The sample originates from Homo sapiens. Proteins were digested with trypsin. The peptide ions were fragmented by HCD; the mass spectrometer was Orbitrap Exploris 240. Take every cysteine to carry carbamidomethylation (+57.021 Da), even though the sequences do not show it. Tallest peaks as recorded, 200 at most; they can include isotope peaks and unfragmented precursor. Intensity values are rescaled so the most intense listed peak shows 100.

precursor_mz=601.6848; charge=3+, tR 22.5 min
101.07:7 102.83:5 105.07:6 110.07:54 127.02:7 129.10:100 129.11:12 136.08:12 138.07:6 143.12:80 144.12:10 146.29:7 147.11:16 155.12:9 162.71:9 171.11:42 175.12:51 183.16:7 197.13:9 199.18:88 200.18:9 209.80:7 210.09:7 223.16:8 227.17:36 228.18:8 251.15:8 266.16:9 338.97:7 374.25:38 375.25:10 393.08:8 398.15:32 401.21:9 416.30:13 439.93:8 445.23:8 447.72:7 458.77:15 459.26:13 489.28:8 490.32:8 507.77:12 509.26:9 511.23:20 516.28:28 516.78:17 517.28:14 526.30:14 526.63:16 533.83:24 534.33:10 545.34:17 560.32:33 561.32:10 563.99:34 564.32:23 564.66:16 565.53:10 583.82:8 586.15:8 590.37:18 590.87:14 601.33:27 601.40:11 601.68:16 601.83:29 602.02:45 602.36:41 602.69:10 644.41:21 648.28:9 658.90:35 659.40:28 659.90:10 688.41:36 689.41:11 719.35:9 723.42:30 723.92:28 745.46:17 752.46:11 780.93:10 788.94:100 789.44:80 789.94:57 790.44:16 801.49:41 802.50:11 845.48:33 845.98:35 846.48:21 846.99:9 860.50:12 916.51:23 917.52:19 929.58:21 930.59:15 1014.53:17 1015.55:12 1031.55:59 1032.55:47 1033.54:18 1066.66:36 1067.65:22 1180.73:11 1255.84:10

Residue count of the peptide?
Its length is 15 residues.

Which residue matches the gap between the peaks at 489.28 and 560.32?
Observed difference: 71.04. Matching residue: alanine (A). Residue mass: 71.04.

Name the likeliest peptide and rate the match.
ILMEHIHKLKADKAR
Assignment confidence: 99%
Other possibilities: none

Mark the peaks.
788.94: y_13++; 199.18: a_2+; 789.44: y_13++ M+1; 789.94: y_13++ M+2; 110.07: immonium H; 175.12: y_1+; 801.49: y_7+; 374.25: y_3+; 1066.66: y_9+; 227.17: b_2+; 688.41: y_6+; 845.98: y_14++ M+1; 658.90: y_11++; 563.99: y_14+++; 845.48: y_14++; 560.32: y_5+; 398.15: int(MEH); 723.42: y_12++; 723.92: y_12++ M+1; 659.40: y_11++ M+1; 533.83: y_9++; 564.32: y_14+++ M+1; 846.48: y_14++ M+2; 929.58: y_8+; 511.23: int(LMEH); 590.37: y_10++; 601.68: p+++; 564.66: y_14+++ M+2; 790.44: y_13++ M+3; 526.63: y_13+++ M+1; 930.59: y_8+ M+1; 590.87: y_10++ M+1; 526.30: y_13+++; 802.50: y_7+ M+1; 689.41: y_6+ M+1; 659.90: y_11++ M+2; 561.32: y_5+ M+1; 375.25: y_3+ M+1; 534.33: y_9++ M+1; 200.18: a_2+ M+1; 266.16: int(HK); 228.18: b_2+ M+1; 223.16: int(HI-CO); 251.15: int(HI); 489.28: y_4+